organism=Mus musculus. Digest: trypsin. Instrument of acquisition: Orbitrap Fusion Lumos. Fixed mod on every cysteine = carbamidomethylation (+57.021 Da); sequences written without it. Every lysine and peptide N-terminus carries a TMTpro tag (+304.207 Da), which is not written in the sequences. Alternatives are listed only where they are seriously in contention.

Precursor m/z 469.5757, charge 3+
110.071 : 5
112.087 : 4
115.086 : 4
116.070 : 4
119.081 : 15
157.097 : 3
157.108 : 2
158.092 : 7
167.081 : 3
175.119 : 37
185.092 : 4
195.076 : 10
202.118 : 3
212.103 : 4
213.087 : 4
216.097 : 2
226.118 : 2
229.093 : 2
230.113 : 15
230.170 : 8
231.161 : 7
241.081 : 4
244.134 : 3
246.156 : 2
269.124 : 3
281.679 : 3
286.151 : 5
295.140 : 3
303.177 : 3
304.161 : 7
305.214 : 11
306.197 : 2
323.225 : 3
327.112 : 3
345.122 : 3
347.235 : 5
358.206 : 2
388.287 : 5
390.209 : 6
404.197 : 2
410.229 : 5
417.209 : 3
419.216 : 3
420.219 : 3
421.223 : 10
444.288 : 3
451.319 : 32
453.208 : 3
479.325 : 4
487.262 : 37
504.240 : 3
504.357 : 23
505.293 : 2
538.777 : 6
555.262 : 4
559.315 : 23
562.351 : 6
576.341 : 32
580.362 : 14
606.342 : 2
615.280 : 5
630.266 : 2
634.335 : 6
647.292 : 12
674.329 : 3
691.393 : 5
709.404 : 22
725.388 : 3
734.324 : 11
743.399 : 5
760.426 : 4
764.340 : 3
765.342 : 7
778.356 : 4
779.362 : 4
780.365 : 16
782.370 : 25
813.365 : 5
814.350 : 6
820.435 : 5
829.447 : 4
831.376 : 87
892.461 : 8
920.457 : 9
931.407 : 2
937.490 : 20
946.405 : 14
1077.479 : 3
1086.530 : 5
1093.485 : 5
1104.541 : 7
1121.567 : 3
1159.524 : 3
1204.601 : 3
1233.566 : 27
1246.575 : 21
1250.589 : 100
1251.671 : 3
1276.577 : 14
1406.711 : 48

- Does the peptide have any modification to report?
  The answer is no.

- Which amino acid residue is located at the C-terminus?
  Arginine, R.

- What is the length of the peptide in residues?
  Its length is 9 residues.

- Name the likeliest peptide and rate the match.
  RDPSCPSQR - secure, 99%

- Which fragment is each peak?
  y1 175.119
y2 303.177
y3 390.209
y4 487.262
y4 2+ 244.134
y5 647.292
y6 734.324
y7 831.376
y8 946.405
b1 2+ 231.161
b2 576.341
b4 760.426
b5 920.457
b7 1104.541
y1-H2O 157.108
y1-NH3 158.092
y2-NH3 286.151
y5-NH3 630.266
y7-H2O 813.365
y7-NH3 814.350
b2-NH3 559.315
b4-NH3 743.399
b7-H2O 1086.530
a5 892.461
parent 1406.711
PSC-H2O internal 327.112
PSC internal 345.122
imm(R-NH3) 112.087
intact tag 305.214

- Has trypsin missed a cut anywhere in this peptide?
  Yes; the enzyme missed 1, after R1.

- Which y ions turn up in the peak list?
  y1, y2, y3, y4, y5, y6, y7 and y8.

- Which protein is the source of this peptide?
  CST complex subunit CTC1 (Ctc1, Q5SUQ9), residues 1053 to 1061.